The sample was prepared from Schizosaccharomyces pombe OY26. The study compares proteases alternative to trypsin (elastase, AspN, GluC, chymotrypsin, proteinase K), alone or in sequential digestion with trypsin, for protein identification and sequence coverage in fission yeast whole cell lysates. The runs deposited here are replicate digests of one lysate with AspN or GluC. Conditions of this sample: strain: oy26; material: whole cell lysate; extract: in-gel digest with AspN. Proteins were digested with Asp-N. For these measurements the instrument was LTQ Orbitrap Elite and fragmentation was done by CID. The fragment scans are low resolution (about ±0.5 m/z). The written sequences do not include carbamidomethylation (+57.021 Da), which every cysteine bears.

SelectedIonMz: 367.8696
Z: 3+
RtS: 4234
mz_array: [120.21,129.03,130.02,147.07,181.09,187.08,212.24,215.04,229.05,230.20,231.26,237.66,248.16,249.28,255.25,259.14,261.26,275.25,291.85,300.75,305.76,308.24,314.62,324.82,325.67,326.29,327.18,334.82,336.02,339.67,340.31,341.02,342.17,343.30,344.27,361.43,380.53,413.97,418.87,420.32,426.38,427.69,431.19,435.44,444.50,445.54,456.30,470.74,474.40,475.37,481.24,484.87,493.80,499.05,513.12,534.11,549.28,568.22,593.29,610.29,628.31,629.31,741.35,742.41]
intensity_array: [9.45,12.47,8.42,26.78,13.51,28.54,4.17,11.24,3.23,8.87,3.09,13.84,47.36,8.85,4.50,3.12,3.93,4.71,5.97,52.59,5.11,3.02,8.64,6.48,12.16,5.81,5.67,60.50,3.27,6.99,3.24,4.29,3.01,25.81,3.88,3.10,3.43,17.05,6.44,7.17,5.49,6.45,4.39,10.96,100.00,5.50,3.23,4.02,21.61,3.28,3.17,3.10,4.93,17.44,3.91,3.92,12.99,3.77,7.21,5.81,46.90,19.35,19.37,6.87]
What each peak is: y1 at 147.07; y2 at 248.16; y3^2 at 181.09; y4 at 474.40; y4^2 at 237.66; y7^2 at 444.50; y8^2 at 493.80; b2 at 215.04; b4 at 481.24; b5 at 628.31; b5^2 at 314.62; b6 at 741.35; b7^2 at 427.69; y1-H2O at 129.03; y2-H2O at 230.20; y3-H2O at 343.30; y7-H2O^2 at 435.44; b5-H2O at 610.29; a2 at 187.08; immonium F at 120.21; y4 13C at 475.37; b5 13C at 629.31; b6 13C at 742.41
Ranked matches:
- DVHEFLLTK	99%
Chemical formula: C51H80N12O15
Calculated monoisotopic mass: 1100.5866 Da
Backbone bonds with an ion: 7 of 8
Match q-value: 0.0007
Species: Schizosaccharomyces pombe